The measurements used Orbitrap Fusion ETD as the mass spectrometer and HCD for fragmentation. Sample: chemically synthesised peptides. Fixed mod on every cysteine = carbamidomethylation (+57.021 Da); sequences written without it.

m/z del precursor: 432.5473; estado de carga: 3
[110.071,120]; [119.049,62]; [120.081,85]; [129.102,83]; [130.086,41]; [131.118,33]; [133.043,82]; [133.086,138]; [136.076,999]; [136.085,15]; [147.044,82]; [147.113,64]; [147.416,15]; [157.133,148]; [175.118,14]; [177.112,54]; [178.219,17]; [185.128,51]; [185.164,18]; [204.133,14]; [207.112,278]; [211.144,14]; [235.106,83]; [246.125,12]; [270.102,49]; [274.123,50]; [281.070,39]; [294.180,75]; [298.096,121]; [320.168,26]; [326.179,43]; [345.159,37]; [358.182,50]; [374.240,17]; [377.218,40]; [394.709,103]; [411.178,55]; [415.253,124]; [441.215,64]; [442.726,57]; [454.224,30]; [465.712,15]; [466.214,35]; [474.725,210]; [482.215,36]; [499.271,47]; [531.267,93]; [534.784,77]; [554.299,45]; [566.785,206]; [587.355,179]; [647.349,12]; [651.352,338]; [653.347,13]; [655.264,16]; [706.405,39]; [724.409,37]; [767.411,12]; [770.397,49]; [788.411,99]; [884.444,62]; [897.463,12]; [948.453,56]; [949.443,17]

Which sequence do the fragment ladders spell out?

The precursor ion at m/z 432.5473 carries charge 3+, so its neutral mass is 1294.620 Da.

Starting from water plus a proton (19.018), the y series reads from the C-terminus:
y1 147.113: +128.095 = K
y2 294.180: +147.067 = F
y3 441.215: +147.035 = M(+15.99)
y4 554.299: +113.084 = L/I
y5 651.352: +97.053 = P
y6 788.411: +137.059 = H
Remaining mass between the last y ion and MH+: 507.22 = an unassigned stretch

These steps get as far as {507.22}HPLM[Oxidation]FK, leaving the gaps open. L is written for L/I.

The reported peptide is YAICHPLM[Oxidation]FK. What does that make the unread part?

507.22 Da is YAIC[Carbamidomethyl], whose residues add up to 507.215.
Its calculated mass is 1294.620 Da, and the precursor gives 1294.620.

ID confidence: secure
Ions assigned: 110.071 = H immonium, 120.081 = F immonium, 129.102 = y1-H2O, 130.086 = y1-NH3, 133.043 = C(cam) immonium, 136.076 = Y immonium, 147.113 = y1, 157.133 = internal-AI-CO, 185.128 = internal-AI, 207.112 = a2, 211.144 = internal-PL, 235.106 = b2, 246.125 = internal-IC-CO, 270.102 = internal-CH-CO, 274.123 = internal-IC, 294.180 = y2, 298.096 = internal-CH, 326.179 = y5++, 345.159 = internal-AIC, 358.182 = internal-PLM[Oxidation], 377.218 = y3-CH4SO, 394.709 = y6++, 411.178 = internal-ICH, 441.215 = y3, 442.726 = y7-CH4SO++, 466.214 = y7-NH3++, 474.725 = y7++, 482.215 = internal-AICH, 499.271 = y8-CH4SO++, 531.267 = y8++, 534.784 = y9-CH4SO++, 554.299 = y4, 566.785 = y9++, 587.355 = y5-CH4SO, 651.352 = y5, 724.409 = y6-CH4SO, 788.411 = y6, 884.444 = y7-CH4SO